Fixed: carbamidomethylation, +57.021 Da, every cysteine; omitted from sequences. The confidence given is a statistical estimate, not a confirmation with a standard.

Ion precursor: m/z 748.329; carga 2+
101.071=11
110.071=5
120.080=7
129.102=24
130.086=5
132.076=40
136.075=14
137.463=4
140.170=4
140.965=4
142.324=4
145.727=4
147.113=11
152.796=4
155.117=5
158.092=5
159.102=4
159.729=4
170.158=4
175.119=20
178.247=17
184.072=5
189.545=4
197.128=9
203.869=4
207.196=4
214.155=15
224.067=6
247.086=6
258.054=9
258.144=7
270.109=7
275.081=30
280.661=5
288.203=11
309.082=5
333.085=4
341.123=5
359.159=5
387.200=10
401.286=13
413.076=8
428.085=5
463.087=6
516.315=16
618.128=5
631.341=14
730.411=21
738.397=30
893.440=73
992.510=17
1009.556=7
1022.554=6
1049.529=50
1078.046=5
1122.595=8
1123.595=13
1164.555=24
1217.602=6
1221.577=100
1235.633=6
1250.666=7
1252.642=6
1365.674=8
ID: NCGDGVM[+31.9898]VDDIIR - good
PTMs: dioxidation on M7 | Theoretical neutral mass: 1494.6443 Da | Bond coverage: 11 of 12 | Source protein: Formate acetyltransferase (pflB, A0A2D3LN74) | Organism: Prevotella intermedia | Residues whose order the peaks leave open: N1-C2
Peak annotations:
101.071=11 none
110.071=5 none
120.080=7 none
129.102=24 none
130.086=5 none
132.076=40 none
136.075=14 none
137.463=4 none
140.170=4 none
140.965=4 none
142.324=4 none
145.727=4 none
147.113=11 none
152.796=4 none
155.117=5 none
158.092=5 y1-NH3+
159.102=4 none
159.729=4 none
170.158=4 none
175.119=20 y1+
178.247=17 none
184.072=5 none
189.545=4 none
197.128=9 none
203.869=4 none
207.196=4 none
214.155=15 none
224.067=6 none
247.086=6 a2+
258.054=9 b2-NH3+
258.144=7 none
270.109=7 none
275.081=30 b2+
280.661=5 none
288.203=11 y2+
309.082=5 none
333.085=4 CGD internal
341.123=5 none
359.159=5 none
387.200=10 none
401.286=13 y3+
413.076=8 none
428.085=5 none
463.087=6 none
516.315=16 y4+
618.128=5 none
631.341=14 y5+
730.411=21 y6+
738.397=30 none
893.440=73 y7+
992.510=17 y8+
1009.556=7 none
1022.554=6 none
1049.529=50 y9+
1078.046=5 none
1122.595=8 none
1123.595=13 none
1164.555=24 y10+
1217.602=6 none
1221.577=100 y11+
1235.633=6 none
1250.666=7 none
1252.642=6 none
1365.674=8 none

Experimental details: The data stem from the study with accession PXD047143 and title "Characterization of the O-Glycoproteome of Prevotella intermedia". organism=Prevotella intermedia ATCC 25611 = DSM 20706. Recorded for this sample: strain: ATCC 25611. Proteolysis: trypsin. What were the spectra measured on? Orbitrap Fusion Lumos.